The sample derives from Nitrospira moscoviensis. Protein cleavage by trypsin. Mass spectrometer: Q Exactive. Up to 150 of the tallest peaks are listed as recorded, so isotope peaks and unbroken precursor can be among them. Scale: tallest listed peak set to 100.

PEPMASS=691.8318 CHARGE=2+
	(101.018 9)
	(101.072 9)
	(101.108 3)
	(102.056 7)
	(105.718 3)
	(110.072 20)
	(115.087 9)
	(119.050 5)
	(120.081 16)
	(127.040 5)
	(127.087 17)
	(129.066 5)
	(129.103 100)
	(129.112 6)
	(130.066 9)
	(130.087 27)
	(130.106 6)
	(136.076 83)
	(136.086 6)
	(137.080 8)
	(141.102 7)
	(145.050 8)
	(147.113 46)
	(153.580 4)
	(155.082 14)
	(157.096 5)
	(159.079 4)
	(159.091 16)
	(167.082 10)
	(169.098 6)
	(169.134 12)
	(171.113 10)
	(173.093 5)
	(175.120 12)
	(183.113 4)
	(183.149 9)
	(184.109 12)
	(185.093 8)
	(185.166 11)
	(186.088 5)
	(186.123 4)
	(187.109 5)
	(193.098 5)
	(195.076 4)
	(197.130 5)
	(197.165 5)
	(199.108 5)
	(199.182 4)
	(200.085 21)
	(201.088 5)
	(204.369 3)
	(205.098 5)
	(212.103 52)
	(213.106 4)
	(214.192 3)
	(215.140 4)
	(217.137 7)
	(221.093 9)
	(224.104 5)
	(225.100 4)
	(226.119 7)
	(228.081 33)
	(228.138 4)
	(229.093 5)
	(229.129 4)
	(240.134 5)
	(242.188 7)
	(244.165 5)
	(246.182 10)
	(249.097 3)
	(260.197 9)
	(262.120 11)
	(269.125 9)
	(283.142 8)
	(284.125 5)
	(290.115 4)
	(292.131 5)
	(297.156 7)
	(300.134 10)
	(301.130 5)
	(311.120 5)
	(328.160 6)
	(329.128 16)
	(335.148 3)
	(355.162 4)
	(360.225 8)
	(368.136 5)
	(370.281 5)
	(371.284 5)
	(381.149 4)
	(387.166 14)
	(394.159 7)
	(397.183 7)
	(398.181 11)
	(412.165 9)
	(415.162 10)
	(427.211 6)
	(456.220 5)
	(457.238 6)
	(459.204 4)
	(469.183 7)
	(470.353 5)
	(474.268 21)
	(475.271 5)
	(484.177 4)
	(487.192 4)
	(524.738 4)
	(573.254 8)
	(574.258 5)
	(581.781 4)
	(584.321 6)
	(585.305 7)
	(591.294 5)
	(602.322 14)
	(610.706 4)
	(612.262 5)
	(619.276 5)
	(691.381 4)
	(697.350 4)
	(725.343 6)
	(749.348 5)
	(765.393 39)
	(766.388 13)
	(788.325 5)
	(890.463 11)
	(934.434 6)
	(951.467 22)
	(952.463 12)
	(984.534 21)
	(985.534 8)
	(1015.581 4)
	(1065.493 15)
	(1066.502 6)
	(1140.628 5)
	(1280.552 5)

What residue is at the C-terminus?
Lysine, symbol K.

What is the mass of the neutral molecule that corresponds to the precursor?
It comes to 1381.649 Da, via (m/z − 1.00728) × 2.

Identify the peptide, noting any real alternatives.
YGPNWYQNNVK (confidence 99%)

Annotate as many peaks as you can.
101.072 = Q immonium; 101.108 = K immonium; 129.103 = y_1-H2O; 130.087 = y_1-NH3; 136.076 = Y immonium; 137.080 = Y immonium M+1; 147.113 = y_1; 159.091 = W immonium; 193.098 = a_2; 221.093 = b_2; 246.182 = y_2; 269.125 = internal GPN; 300.134 = b_3-H2O; 328.160 = internal NNV; 360.225 = y_3; 398.181 = internal PNW; 415.162 = b_4-NH3; 456.220 = internal QNNV; 457.238 = y_4-NH3; 474.268 = y_4; 475.271 = y_4 M+1; 581.781 = y_9(2+); 585.305 = y_5-NH3; 602.322 = y_5; 765.393 = y_6; 934.434 = y_7-NH3; 951.467 = y_7; 952.463 = y_7 M+1

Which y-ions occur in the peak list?
y1, y2, y3, y4, y5, y6, y7 and y9.

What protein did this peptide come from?
Band 7 domain-containing protein (NITMOv2_1147, A0A0K2G9F0), residues 111 to 121.